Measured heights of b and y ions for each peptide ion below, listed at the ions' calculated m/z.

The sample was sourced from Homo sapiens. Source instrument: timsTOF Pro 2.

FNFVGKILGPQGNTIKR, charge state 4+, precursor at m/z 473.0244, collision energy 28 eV
1083.627,193 <y10>;970.543,173 <y9>;913.521,67 <y8>;816.469,260 <y7>;693.372,193 <b6>;688.410,999 <y6>;
631.389,193 <y5>;542.317,313 <y10^2>;517.346,180 <y4>;485.775,360 <y9^2>;457.264,80 <y8^2>;416.298,526 <y3>;
344.709,340 <y6^2>;303.214,93 <y2>;262.119,240 <b2>;175.119,380 <y1>

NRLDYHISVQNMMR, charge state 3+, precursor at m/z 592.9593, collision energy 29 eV
1115.545,79 <y9>;978.486,385 <y8>;865.402,629 <y7>;799.385,480 <b6>;778.370,354 <y6>;679.301,346 <y5>;
670.839,503 <b11^2>;662.326,999 <b5>;613.817,197 <b10^2>;558.276,87 <y9^2>;551.243,87 <y4>;500.254,448 <b8^2>;
499.262,409 <b4>;489.747,535 <y8^2>;456.738,307 <b7^2>;400.196,559 <b6^2>

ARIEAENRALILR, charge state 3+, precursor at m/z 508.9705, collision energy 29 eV
784.395,536 <b7>;675.896,473 <b12^2>;670.352,704 <b6>;649.383,526 <y11^2>;619.354,789 <b11^2>;592.841,967 <y10^2>;
585.408,925 <y5>;562.812,641 <b10^2>;541.309,126 <b5>;528.320,820 <y9^2>;514.371,105 <y4>;506.270,431 <b9^2>;
470.752,505 <b8^2>;470.272,452 <b4>;428.280,999 <y7^2>;401.287,242 <y3>;288.203,515 <y2>;235.640,358 <b4^2>